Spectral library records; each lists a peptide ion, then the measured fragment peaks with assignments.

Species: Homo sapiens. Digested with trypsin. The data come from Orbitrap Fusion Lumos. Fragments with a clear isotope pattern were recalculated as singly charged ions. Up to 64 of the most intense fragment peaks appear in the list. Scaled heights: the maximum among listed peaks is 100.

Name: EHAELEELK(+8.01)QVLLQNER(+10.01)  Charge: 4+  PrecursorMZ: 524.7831
(1570.725 | 100)
(773.456 | 69)
(556.272 | 38) y4
(817.482 | 33)
(249.160 | 31)
(669.357 | 29) y5
(573.339 | 28) y9^2
(428.214 | 21) y3
(136.076 | 20)
(1030.384 | 19)
(951.446 | 19) b8
(1215.615 | 17) b10
(277.155 | 15)
(539.247 | 14) y4-NH3
(1314.679 | 13) b11
(603.350 | 12)
(672.408 | 12)
(120.081 | 12)
(185.127 | 12) y1
(1552.706 | 10)
(934.474 | 9)
(819.441 | 8)
(201.124 | 8)
(267.109 | 8) b2
(838.358 | 7) b7
(205.101 | 7)
(502.302 | 7)
(678.842 | 6)
(137.117 | 6)
(1496.677 | 6)
(700.316 | 6)
(233.165 | 6)
(456.280 | 6)
(157.097 | 6)
(787.408 | 5)
(635.341 | 5)
(431.266 | 5)
(538.260 | 5) y4-H2O
(173.129 | 5)
(233.096 | 5)
(516.295 | 5)
(169.097 | 5)
(175.119 | 5)
(730.358 | 5)
(599.307 | 5) b10-H2O^2
(338.147 | 5) b3
(634.319 | 5)
(767.503 | 4)
(360.193 | 4)
(821.351 | 4)
(716.436 | 4)
(378.202 | 4)
(555.272 | 4)
(449.180 | 4) b4-H2O
(282.182 | 4)
(309.203 | 4)
(432.883 | 4)
(434.769 | 4)
(541.335 | 4)
(262.140 | 4)
(187.144 | 4)
(709.317 | 4) b6
(334.145 | 4)
(654.418 | 4)
Confidence: 99%